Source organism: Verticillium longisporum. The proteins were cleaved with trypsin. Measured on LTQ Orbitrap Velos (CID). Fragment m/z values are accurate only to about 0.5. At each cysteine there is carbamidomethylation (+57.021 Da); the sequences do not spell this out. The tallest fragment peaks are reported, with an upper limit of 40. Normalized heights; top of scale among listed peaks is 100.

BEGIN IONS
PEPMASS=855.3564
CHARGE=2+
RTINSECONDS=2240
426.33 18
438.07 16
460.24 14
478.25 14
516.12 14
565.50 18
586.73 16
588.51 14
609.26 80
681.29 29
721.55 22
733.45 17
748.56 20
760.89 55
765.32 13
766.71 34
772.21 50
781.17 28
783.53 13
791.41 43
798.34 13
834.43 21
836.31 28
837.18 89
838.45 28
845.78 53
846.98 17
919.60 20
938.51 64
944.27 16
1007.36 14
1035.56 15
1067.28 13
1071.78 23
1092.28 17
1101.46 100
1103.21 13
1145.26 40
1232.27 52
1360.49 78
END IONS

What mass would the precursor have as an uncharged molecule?
1708.698 Da, from (m/z − 1.00728) × 2.

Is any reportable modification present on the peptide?
Negative.

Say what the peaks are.
y4 (478.25) | y5 +M (609.26) | y6 +Y (772.21) | y9 +PEF (1145.26) | b5 (565.50) | b7 +PE (791.41) | b8 +F (938.51) | b9 +Y (1101.46) | b11 +MQ (1360.49) | b12++ +C (760.89) | y4-H2O (460.24)

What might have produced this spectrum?
AHLNEPEFYMQCGN - confident

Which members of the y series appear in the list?
y4, y5, y6 and y9.